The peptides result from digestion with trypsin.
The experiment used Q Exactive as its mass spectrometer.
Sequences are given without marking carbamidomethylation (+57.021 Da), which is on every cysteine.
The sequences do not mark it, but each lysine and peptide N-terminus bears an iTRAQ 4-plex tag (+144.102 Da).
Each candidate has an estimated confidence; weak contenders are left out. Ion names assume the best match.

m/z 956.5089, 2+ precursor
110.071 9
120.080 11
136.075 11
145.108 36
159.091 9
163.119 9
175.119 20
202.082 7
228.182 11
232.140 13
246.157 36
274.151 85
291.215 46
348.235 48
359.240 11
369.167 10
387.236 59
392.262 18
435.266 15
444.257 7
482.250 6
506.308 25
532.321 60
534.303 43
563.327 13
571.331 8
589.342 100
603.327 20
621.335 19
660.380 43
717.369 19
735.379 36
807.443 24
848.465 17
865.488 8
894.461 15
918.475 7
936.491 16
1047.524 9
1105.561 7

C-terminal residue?
It is lysine (K).

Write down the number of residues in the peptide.
It contains 15 residues.

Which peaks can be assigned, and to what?
291.22 = y1 +K, 348.24 = y2 +G, 435.27 = y3 +S, 532.32 = y4 +P, 589.34 = y5 +G, 660.38 = y6 +A, 807.44 = y7 +F, 936.49 = y8 +E, 274.15 = b1 +E, 387.24 = b2 +L, 534.30 = b3 +F, 621.34 = b4 +S, 735.38 = b5 +N, 848.47 = b6 +L, 1105.56 = b8 +QE, 571.33 = y5-18, 918.48 = y8-18, 1047.52 = y9-17, 603.33 = b4-18, 717.37 = b5-18, 246.16 = a1, 359.24 = a2, 506.31 = a3, 202.08 = int. SN, 120.08 = F immonium, 145.11 = tag ion

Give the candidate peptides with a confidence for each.
ELFSNLQEFAGPSGK
Posterior probability: 99%

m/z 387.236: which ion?
m/z 387.236 = b2; the first 2 residues (EL), charge 1+.

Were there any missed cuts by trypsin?
None were missed.

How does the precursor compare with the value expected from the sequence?
The m/z should be 956.5064 in theory, so the error is +2.7 ppm.